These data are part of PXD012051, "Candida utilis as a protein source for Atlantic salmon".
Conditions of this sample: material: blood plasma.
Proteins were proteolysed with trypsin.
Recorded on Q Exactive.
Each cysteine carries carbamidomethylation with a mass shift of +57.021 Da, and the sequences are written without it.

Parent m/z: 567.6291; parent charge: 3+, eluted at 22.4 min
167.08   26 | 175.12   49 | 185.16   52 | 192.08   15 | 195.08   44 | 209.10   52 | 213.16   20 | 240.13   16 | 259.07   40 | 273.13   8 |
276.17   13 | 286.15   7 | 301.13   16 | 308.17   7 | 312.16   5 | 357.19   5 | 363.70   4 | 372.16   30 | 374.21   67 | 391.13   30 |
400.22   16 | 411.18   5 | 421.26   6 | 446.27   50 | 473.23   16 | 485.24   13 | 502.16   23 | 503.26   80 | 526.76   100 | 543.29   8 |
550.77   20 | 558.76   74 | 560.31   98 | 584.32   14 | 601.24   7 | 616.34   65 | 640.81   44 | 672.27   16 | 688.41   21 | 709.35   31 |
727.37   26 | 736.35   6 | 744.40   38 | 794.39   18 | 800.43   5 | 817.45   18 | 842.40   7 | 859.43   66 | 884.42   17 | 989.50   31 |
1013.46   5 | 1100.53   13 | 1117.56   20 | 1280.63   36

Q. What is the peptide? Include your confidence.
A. IVAHYQGDEKNAVTR
Match confidence: 99%
Close rivals: none found

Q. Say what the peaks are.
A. 175.12 is y1+; 185.16 is a2+; 209.10 is internal AH; 213.16 is b2+; 273.13 is internal HY-CO; 276.17 is y2+; 301.13 is internal HY; 308.17 is internal VAH; 372.16 is internal AHY; 400.22 is y7-H2O++; 421.26 is b4+; 446.27 is y4+; 473.23 is y12+++; 543.29 is y5-NH3+; 550.77 is y10-NH3++; 560.31 is y5+; 584.32 is b5+; 640.81 is y11++; 688.41 is y6+; 709.35 is y12++; 736.35 is y13-NH3++; 794.39 is y14++; 800.43 is y7-NH3+; 817.45 is y7+; 884.42 is b8+; 989.50 is y9+; 1013.46 is b9+; 1100.53 is y10-NH3+; 1117.56 is y10+; 1280.63 is y11+
Another precursor seems to contribute: QM(ox)DQLEAQR (2+, m/z 567.76): 374.21 is y3+; 391.13 is b3+; 503.26 is y4+; 616.34 is y5+; 744.40 is y6+; 859.43 is y7+